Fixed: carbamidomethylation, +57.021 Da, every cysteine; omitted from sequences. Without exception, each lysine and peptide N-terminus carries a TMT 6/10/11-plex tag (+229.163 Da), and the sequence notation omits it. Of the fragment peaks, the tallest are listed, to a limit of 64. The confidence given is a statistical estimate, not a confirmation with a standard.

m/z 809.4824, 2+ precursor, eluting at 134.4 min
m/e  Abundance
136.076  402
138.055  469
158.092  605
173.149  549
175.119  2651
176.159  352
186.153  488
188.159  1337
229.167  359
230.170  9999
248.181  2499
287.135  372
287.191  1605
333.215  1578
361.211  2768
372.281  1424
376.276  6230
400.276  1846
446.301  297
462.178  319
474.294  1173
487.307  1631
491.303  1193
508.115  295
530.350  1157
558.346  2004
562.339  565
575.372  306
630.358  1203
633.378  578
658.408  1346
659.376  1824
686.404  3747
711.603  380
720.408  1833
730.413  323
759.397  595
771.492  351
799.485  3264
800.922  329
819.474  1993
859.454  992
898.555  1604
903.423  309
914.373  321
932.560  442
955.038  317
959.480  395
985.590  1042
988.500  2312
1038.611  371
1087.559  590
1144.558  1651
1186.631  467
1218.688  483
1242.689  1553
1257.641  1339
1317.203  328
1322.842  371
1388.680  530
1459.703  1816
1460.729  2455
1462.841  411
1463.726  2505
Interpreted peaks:
  376.276 y1
  491.303 y2
  562.339 y3
  633.378 y4
  720.408 y5
  819.474 y6
  932.560 y7
  1218.688 y10
  287.191 b1
  400.276 b2
  487.307 b3
  558.346 b4
  686.404 b5
  799.485 b6
  898.555 b7
  985.590 b8
  1242.689 b11
  1038.611 b9-H2O
  372.281 a2
  530.350 a4
  658.408 a5
  771.492 a6
  287.135 internal SAQ
  230.170 tag ion
Candidate sequences:
* GISAQIVSAADK - firm, 99%
Elemental formula: C65[13C]8H126N16[15N]2O22 | Calculated mass: 1616.9503 Da | Intensity explained: 55% | Bonds covered: 11 of 11 | Observed mass: 1616.950 Da

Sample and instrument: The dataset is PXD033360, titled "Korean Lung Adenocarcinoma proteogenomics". Taxon: Homo sapiens. Sample conditions: material: lung tissue; clinical group: never-smoker lung adenocarcinoma without EGFR or ALK alteration; extract: tryptic peptides, high-pH reversed-phase fraction, global proteome; fraction: 4. The protease used was trypsin. Spectra were recorded on Q Exactive using HCD fragmentation.